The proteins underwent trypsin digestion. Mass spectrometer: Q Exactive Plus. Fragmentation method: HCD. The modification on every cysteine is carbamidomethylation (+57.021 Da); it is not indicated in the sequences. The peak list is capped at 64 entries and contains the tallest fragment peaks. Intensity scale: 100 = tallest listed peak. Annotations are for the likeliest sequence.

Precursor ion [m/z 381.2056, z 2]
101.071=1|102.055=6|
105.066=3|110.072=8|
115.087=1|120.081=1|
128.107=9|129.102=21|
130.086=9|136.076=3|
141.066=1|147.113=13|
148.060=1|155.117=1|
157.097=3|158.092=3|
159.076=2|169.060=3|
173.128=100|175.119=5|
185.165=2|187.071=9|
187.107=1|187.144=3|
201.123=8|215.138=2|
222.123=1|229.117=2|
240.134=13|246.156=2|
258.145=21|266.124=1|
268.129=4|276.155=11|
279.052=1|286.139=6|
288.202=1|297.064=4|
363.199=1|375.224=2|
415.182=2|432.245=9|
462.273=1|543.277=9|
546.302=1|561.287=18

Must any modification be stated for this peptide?
No modification to report.

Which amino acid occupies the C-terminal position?
Lysine (K)

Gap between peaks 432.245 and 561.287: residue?
They sit 129.042 apart, and that matches glutamate (E) (residue mass 129.043).

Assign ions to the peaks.
y1+ 147.113; y2+ 276.155; y3+ 375.224; y4+ 432.245; y5+ 561.287; b2+ 201.123; y1-H2O+ 129.102; y1-NH3+ 130.086; y2-H2O+ 258.145; y5-H2O+ 543.277; a2+ 173.128; int GV 157.097; int EG-CO 159.076; int EG-H2O 169.060; int EG 187.071; int VE 229.117; int EGV-H2O 268.129; int EGV 286.139; int EGVE 415.182; immonium E 102.055

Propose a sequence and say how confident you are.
{"SIEGVEK": "98%"}

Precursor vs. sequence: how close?
The theoretical value, m/z 381.2056, yields a relative error of 0.0 ppm.